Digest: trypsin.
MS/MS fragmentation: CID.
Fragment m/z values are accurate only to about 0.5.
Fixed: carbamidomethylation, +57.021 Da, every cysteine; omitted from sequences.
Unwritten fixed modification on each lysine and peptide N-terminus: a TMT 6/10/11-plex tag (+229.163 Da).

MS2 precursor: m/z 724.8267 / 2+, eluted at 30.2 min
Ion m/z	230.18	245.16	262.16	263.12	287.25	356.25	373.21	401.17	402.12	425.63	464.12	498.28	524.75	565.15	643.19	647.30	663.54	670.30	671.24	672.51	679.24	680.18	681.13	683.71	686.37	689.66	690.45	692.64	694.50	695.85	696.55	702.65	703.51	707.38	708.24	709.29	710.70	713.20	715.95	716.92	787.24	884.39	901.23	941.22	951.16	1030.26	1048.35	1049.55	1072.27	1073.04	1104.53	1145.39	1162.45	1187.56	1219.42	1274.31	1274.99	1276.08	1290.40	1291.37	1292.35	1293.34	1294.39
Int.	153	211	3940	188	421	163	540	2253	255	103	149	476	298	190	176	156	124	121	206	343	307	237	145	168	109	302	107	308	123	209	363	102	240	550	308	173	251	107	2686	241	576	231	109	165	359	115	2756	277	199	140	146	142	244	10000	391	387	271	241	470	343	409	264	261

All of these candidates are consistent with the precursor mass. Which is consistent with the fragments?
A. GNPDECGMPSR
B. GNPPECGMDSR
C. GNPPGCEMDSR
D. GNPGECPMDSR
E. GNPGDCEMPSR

Answer: B, GNPPECGMDSR. Counting the matched b and y ions gives 11 for A, 14 for B, 12 for C, 12 for D and 11 for E.

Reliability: very strong
Fragment ions: {"262.16": "y(2)+", "1048.35": "y(9)+", "524.75": "y(9)++", "1162.45": "y(10)+", "287.25": "b(1)+", "401.17": "b(2)+", "498.28": "b(3)+", "884.39": "b(6)+", "1187.56": "b(9)+", "245.16": "y(2)-NH3+", "373.21": "a(2)+", "715.95": "prec-H2O++", "402.12": "b(2)+ isotope", "1049.55": "y(9)+ isotope"}